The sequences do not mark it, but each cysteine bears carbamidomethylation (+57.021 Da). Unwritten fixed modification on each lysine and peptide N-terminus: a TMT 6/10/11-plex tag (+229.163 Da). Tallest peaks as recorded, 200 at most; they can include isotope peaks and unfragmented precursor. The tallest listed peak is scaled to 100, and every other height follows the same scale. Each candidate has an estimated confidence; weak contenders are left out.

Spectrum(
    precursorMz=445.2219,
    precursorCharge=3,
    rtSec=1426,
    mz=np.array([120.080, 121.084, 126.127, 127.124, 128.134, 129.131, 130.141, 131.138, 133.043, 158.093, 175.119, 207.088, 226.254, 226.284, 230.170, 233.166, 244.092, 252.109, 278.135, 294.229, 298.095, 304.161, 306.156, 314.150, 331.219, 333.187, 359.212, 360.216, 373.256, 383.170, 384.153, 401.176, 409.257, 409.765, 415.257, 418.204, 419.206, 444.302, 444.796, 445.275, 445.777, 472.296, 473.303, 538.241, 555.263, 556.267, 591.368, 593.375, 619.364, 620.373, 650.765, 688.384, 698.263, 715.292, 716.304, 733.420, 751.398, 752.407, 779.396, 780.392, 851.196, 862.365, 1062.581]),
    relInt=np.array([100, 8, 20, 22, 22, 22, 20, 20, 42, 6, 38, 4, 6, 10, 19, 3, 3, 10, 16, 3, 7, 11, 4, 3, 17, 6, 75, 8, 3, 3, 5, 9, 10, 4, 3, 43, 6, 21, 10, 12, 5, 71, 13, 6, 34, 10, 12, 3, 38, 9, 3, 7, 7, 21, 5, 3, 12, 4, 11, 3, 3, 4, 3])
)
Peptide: ELFCHNER
Certainty: 99%
Mods: only the fixed ones
Formula: C54[13C]4H89N16[15N]O17S
Calculated mass: 1332.6448 Da
Mass error: -0.7 ppm
Backbone bonds with an ion: 7 of 7
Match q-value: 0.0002
Source protein: Phosphatidylserine decarboxylase proenzyme, mitochondrial (PISD, Q9UG56)
Location: 297-304
Protein's organism: Homo sapiens
Residues whose order the peaks leave open: none
Ions assigned: imm F at 120.080, imm F 13C at 121.084, reporter ion at 126.127, reporter ion at 127.124, reporter ion at 128.134, reporter ion at 129.131, reporter ion at 130.141, reporter ion at 131.138, imm C(cam) at 133.043, y1-NH3+ at 158.093, y1+ at 175.119, whole tag at 230.170, NE internal at 244.092, HN internal at 252.109, y4++ at 278.135, CH internal at 298.095, y2+ at 304.161, a1+ at 331.219, b1+ at 359.212, b1+ 13C at 360.216, y3-NH3+ at 401.176, y3+ at 418.204, y3+ 13C at 419.206, b2+ at 472.296, b2+ 13C at 473.303, y4-NH3+ at 538.241, y4+ at 555.263, y4+ 13C at 556.267, a3+ at 591.368, b3+ at 619.364, y5-NH3+ at 698.263, y5+ at 715.292, a4+ at 751.398, a4+ 13C at 752.407, b4+ at 779.396, y6+ at 862.365

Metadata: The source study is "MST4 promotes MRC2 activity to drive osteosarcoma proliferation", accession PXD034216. Organism(s): Homo sapiens. Sample details: strain: SaOS-2; material: osteosarcoma cells; tmt mix: MST4 overexpression and empty vector control, three replicates each. Digestion of the proteins employed trypsin. Fragment spectra were generated by HCD and measured on Orbitrap Fusion.